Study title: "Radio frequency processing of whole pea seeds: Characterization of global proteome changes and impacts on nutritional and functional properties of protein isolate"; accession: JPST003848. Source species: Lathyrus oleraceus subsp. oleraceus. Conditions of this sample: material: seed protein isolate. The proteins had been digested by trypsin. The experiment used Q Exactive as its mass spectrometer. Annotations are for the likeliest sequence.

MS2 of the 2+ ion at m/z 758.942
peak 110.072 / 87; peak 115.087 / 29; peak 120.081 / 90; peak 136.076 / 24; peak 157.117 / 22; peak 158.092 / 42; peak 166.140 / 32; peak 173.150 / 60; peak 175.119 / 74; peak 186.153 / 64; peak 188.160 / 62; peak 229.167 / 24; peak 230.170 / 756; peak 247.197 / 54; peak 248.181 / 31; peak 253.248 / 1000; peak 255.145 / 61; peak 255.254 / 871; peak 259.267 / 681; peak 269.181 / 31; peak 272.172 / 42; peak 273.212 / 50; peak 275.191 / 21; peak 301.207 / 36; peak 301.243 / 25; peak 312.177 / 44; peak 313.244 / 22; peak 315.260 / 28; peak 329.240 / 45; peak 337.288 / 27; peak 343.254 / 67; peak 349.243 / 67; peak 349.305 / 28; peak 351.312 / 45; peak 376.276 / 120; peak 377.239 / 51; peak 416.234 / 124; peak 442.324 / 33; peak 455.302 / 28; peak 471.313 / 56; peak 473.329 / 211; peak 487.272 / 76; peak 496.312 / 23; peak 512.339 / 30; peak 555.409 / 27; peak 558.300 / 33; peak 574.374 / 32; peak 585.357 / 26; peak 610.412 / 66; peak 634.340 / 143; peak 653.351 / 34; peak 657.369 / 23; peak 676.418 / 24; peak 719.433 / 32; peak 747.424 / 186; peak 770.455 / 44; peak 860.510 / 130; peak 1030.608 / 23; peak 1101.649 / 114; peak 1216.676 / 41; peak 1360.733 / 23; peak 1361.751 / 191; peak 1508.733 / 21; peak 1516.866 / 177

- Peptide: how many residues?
  12 residues.

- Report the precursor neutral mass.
  Using (m/z − 1.00728) × 2, the mass is 1515.869 Da.

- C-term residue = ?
  It is arginine (R).

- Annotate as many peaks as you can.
  - 120.081: immonium F
- 158.092: y1-NH3
- 175.119: y1
- 230.170: whole tag
- 255.145: y2-NH3
- 272.172: y2
- 273.212: a1
- 301.207: b1
- 416.234: b2
- 487.272: b3
- 558.300: y5
- 634.340: b4
- 657.369: y6
- 719.433: a5
- 747.424: b5
- 770.455: y7
- 860.510: b6
- 1030.608: y9
- 1101.649: y10
- 1216.676: y11
- 1516.866: precursor

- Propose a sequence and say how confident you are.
  (+229.16)-ADAFLLVGTQPR
Probability correct: 99%

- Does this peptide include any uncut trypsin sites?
  None were missed.

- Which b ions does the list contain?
  b1, b2, b3, b4, b5 and b6.